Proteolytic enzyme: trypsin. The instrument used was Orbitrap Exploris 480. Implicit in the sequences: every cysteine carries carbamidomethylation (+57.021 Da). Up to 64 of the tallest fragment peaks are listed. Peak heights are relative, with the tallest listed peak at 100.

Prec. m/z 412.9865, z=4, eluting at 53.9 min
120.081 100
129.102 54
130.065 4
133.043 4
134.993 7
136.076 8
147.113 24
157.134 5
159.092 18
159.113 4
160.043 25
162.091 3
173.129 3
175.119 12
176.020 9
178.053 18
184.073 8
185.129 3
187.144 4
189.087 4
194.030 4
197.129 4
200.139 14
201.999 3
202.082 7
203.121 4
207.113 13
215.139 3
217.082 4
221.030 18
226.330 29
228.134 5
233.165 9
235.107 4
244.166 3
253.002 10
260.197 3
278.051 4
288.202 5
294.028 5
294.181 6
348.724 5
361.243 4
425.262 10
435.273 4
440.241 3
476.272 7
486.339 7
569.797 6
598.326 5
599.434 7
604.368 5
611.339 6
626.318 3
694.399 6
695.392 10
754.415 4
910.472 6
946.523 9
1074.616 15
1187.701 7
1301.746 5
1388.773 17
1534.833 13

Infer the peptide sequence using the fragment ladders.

Precursor (4+) at m/z 412.9865: neutral mass 1647.917 Da.

Series: y; read from: C-terminus; start: water plus a proton (19.018):
y1 147.113: +128.095 = K
y2 260.197: +113.084 = L/I
y3 361.243: +101.046 = T
y4 476.272: +115.029 = D
y5 604.368: +128.096 = K
y 946.523: +342.155 = a gap, left open
y 1074.616: +128.093 = K
y 1187.701: +113.085 = L/I
y 1301.746: +114.045 = N
y 1388.773: +87.027 = S
Between the last y ion and the whole peptide (MH+): 260.15 = a gap, perhaps F + L/I

Putting the steps together: <gap 260.15>SNLK<gap 342.155>KDTLK. This is not a full sequence. Each L may be isoleucine.

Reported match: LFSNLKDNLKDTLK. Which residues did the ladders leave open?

Gap 260.15 -> LF (260.152)
Gap 342.155 -> DNL (342.154)
Whole peptide: calculated 1647.920 Da, measured 1647.917.

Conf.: secure
Assignments: 120.081 (imm. F), 129.102 (y1-H2O), 147.113 (y1), 233.165 (a2), 260.197 (y2), 361.243 (y3), 476.272 (y4), 604.368 (y5), 946.523 (y8), 1074.616 (y9), 1187.701 (y10), 1301.746 (y11), 1388.773 (y12)